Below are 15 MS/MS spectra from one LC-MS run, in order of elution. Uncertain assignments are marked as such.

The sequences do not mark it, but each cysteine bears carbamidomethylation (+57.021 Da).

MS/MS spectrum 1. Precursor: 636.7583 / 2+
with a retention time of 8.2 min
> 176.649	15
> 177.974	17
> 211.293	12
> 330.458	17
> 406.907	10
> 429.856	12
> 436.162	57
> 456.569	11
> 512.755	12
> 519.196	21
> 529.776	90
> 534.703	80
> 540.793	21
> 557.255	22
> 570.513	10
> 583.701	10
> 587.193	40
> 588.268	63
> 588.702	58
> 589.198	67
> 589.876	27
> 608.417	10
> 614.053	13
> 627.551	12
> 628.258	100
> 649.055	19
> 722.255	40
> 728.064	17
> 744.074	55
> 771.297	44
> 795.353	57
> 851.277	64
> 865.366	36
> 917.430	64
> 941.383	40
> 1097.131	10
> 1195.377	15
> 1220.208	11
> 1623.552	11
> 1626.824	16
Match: no reliable match

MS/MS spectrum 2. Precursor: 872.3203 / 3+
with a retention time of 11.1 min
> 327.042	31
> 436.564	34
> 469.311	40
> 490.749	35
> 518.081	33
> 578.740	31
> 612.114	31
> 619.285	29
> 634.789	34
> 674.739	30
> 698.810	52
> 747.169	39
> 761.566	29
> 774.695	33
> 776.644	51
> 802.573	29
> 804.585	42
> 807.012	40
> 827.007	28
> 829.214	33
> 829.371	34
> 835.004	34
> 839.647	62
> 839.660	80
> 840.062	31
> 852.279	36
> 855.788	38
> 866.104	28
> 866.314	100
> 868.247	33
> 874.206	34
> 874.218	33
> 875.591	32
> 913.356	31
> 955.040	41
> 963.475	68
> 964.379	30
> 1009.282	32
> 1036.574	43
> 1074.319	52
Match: none found

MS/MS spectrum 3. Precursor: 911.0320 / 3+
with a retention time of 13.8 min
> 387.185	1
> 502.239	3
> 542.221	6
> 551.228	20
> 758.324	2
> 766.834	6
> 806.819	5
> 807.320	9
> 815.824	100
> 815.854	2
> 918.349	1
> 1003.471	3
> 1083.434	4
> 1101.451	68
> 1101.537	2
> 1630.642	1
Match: no confident match

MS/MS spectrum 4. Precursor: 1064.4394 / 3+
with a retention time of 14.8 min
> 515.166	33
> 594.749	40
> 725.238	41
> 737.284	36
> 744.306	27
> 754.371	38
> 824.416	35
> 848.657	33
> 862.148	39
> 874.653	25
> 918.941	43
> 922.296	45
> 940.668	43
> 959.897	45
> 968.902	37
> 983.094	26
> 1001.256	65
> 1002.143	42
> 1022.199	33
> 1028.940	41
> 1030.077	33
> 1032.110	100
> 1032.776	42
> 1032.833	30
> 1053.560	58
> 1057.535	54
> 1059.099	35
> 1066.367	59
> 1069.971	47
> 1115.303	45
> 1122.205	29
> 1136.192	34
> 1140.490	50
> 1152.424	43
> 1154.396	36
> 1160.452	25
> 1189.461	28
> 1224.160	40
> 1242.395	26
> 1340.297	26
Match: no reliable match

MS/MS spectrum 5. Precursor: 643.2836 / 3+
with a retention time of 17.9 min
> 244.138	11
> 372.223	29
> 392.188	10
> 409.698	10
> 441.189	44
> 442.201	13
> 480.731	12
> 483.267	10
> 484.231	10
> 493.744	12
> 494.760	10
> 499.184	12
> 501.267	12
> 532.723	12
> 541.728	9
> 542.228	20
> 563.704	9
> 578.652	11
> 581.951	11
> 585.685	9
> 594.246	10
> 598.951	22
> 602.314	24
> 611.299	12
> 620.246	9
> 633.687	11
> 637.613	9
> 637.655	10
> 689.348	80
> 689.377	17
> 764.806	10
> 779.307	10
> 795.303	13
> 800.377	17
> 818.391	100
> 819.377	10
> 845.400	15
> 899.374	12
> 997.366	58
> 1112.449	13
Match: SRPTS(ph)EGSDIESTEPQK 0.55; alternatively SRPT(ph)SEGSDIESTEPQK 0.30; alternatively S(ph)RPTSEGSDIESTEPQK 0.15
Fragment assignments under the best match: 244.14 is b2 | 372.22 is y3 | 409.70 is y7^2 | 499.18 is b9^2 | 501.27 is y4 | 602.31 is y5 | 620.25 is b11^2 | 637.61 is parent-NH3^3 | 689.35 is y6 | 795.30 is b7 | 800.38 is y7-H2O | 818.39 is y7 | 899.37 is b9-H3PO4 | 997.37 is b9

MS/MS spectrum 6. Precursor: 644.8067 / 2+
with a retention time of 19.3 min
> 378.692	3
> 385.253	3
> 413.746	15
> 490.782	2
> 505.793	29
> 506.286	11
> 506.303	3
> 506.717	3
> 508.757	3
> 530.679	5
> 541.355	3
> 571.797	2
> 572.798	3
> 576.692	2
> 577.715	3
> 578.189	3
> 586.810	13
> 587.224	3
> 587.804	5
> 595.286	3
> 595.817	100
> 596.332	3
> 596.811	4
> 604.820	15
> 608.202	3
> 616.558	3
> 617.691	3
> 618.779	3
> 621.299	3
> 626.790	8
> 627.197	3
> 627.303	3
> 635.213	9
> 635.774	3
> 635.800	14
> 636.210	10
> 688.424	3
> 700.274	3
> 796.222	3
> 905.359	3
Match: (pyro)-QS(ph)PSPSTRPIR 0.75; alternatively (pyro)-QSPS(ph)PSTRPIR 0.20
Fragment assignments under the best match: 385.25 is y3 | 413.75 is y7^2 | 505.79 is y9^2 | 508.76 is b10-H3PO4^2 | 541.36 is y4 | 595.82 is parent-H3PO4^2 | 635.80 is parent-H2O^2

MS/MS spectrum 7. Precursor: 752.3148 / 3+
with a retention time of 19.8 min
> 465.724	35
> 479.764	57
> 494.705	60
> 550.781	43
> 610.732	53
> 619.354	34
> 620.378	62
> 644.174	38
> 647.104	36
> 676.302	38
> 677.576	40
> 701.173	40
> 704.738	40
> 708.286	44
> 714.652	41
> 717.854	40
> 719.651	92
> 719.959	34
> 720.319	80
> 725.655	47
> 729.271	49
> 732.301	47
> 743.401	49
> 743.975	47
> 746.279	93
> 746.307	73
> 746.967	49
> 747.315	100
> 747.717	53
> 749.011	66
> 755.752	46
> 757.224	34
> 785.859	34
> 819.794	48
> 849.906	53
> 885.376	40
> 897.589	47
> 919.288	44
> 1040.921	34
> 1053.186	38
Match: no confident match

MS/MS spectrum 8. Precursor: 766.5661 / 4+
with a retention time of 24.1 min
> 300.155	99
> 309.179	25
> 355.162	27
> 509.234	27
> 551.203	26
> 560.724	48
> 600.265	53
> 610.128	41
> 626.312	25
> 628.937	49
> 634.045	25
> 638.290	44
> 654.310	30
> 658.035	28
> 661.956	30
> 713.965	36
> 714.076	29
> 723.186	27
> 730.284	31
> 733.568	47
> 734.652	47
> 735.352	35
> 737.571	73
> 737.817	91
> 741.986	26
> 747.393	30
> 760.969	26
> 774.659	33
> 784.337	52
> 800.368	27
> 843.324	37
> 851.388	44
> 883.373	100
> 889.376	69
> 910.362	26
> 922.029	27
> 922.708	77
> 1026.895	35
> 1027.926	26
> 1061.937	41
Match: VAEPGAEATSS(ph)TGEESGS(ph)EHPPAVPMHNK 0.15; alternatively VAEPGAEATS(ph)STGEESGS(ph)EHPPAVPMHNK 0.15; alternatively VAEPGAEATSS(ph)TGEES(ph)GSEHPPAVPMHNK 0.05; alternatively VAEPGAEATS(ph)STGEES(ph)GSEHPPAVPMHNK 0.05
Fragment assignments under the best match: 300.16 is b3 | 626.31 is y5 | 654.31 is b7 | 661.96 is y18^3 | 735.35 is y14-H3PO4^2 | 784.34 is y14^2 | 922.03 is y26^3

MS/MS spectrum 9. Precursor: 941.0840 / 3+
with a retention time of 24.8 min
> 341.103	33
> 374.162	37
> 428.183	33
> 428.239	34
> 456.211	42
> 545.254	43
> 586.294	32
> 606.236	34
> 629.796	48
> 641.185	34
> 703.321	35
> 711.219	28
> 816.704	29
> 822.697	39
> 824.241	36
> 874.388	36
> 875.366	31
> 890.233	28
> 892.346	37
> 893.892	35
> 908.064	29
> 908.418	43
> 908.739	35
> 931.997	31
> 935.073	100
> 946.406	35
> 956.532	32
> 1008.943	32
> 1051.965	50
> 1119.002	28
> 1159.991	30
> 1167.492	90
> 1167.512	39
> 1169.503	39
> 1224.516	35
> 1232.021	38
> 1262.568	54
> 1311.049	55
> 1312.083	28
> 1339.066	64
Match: VTGTEGSSSTLVDY(ph)TSTSSTGGS(ph)PVRK 0.10; alternatively VTGTEGSSSTLVDYTSTSS(ph)TGGS(ph)PVRK 0.05; alternatively VTGTEGSSSTLVDYTSTS(ph)STGGS(ph)PVRK 0.05; alternatively VTGTEGSSSTLVDYTS(ph)TSSTGGS(ph)PVRK 0.05
Fragment assignments under the best match: 545.25 is b6 | 908.42 is parent-H3PO4^3 | 935.07 is parent-H2O^3 | 1051.97 is y19^2 | 1167.49 is y22^2 | 1232.02 is y23^2 | 1311.05 is y25^2

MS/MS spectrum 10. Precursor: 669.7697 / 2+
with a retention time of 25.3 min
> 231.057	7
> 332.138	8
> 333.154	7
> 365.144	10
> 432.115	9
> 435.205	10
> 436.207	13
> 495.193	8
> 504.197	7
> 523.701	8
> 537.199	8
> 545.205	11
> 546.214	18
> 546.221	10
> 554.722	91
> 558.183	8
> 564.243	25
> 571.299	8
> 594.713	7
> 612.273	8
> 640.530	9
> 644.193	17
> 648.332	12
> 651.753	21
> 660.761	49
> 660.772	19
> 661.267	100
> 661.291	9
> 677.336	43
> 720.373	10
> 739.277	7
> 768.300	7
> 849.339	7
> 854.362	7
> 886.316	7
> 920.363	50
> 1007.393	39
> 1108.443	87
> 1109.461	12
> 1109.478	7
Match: TETSY(ph)LEMER 0.99
Mass error: +2.8 ppm | Explained intensity: 71%
Fragment assignments: 432.12 is internal TSY(ph) | 435.21 is y3 | 495.19 is y7-H2O^2 | 504.20 is y7^2 | 545.21 is internal TSY(ph)L | 546.21 is y8-NH3^2 | 554.72 is y8^2 | 564.24 is y4 | 644.19 is b5-H2O | 660.76 is parent-H2O^2 | 661.27 is parent-NH3^2 | 677.34 is y5 | 886.32 is b7-H2O | 920.36 is y6 | 1007.39 is y7 | 1108.44 is y8

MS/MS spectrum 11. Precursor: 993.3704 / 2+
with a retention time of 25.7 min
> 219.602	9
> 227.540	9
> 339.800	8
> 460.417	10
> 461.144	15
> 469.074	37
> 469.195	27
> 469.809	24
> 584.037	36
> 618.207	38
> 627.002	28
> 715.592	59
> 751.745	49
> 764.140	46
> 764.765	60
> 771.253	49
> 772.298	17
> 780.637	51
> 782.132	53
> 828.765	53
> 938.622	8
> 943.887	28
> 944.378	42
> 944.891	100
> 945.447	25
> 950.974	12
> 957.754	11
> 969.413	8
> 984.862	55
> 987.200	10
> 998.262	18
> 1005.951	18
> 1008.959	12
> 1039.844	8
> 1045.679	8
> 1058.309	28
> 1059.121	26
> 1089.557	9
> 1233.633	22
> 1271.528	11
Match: unknown

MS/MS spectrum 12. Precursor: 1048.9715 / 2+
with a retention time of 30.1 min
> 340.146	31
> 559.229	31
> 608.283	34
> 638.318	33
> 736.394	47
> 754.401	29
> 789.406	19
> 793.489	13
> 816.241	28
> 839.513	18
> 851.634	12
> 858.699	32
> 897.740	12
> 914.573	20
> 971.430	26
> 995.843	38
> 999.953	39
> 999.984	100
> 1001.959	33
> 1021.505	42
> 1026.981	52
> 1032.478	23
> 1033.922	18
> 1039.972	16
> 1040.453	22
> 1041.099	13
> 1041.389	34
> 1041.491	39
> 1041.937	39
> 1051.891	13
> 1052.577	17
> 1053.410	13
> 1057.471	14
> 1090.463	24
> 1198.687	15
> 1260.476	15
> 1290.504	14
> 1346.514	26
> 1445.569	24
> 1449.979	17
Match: unidentified

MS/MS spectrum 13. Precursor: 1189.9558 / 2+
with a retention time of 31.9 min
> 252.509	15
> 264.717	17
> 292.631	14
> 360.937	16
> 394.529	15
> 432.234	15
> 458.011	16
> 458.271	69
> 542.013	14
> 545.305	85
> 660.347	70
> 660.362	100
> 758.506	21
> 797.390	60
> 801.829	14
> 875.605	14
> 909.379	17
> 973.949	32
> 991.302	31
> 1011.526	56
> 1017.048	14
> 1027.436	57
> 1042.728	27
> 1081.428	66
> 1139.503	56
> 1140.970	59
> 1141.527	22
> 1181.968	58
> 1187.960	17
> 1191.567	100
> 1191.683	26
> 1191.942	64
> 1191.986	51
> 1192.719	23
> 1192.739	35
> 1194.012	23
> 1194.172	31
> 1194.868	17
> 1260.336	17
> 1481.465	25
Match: FYCDY(ph)CDTYLTHDSPSVR 0.40; alternatively FYCDYCDTY(ph)LTHDSPSVR 0.35; alternatively FY(ph)CDYCDTYLTHDSPSVR 0.05; alternatively FYCDYCDT(ph)YLTHDSPSVR 0.05
Fragment assignments under the best match: 458.27 is y4 | 545.31 is y5 | 797.39 is y7 | 1011.53 is y9 | 1140.97 is parent-H3PO4^2 | 1481.47 is b10

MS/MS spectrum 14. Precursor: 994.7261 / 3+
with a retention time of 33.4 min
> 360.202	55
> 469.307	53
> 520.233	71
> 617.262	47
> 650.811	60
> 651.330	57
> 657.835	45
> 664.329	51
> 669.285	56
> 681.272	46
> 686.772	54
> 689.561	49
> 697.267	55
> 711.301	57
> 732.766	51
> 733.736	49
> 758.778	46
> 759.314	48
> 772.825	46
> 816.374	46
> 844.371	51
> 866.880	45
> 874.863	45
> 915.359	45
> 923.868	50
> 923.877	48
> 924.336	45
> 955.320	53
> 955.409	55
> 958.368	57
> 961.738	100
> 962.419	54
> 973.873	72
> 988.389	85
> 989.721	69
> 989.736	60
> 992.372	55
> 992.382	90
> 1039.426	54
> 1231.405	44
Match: not identified

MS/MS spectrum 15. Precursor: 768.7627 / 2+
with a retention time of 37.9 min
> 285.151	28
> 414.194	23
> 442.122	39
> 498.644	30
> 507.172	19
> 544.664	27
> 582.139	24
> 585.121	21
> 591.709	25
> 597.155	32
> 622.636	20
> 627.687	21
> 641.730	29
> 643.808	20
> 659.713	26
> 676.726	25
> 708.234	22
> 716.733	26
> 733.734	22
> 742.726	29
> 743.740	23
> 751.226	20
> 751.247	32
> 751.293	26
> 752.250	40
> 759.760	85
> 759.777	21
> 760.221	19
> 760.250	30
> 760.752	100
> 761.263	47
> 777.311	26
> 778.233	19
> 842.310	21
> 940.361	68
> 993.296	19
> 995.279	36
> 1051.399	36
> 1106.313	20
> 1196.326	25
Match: unidentified

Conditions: This one is from Homo sapiens. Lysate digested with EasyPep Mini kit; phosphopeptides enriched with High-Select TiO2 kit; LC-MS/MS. Conditions of this sample: strain: HEK293T; material: cell lysate; extract: TiO2 phosphopeptide enrichment. Protein cleavage by trypsin.